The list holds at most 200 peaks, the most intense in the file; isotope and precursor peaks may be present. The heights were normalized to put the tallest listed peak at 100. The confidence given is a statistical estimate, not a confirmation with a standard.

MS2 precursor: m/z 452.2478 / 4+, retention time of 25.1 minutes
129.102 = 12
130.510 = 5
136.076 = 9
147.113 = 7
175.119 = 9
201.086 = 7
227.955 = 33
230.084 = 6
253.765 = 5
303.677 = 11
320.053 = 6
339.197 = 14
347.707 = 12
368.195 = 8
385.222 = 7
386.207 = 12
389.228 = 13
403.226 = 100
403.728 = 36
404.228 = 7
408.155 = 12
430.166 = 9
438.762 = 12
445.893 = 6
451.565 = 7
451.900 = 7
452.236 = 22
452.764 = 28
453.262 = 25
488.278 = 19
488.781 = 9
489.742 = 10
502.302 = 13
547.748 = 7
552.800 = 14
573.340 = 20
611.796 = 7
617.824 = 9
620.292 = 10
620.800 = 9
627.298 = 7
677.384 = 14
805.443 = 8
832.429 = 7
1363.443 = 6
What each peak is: 129.102 y1-H2O, 147.113 y1, 201.086 int AE, 303.677 b5(2+), 339.197 b6(2+), 385.222 y3-H2O, 386.207 y3-NH3, 403.226 y3, 404.228 y3 isotope, 488.278 b9(2+), 488.781 b9(2+) isotope, 502.302 y4, 552.800 b10(2+), 573.340 y5, 677.384 b6, 805.443 b7
Putative peptide: RLQHAAQVAEEAVQQK
Confidence: 99%
Mods: none; Calculated monoisotopic mass: 1804.9544 Da; Error: +4.3 ppm; Share of listed intensity explained: 45%; Cleavages seen: 9 of 15; Stretches of unproven order: R1-A5, V8-A9

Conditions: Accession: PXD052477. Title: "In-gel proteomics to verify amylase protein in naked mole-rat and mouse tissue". Organisms in this study: Mus musculus and Heterocephalus glaber. Conditions of this sample: extract: in-gel tryptic digest. Protease: trypsin. Fragmentation by HCD; spectra measured on Orbitrap Exploris 480.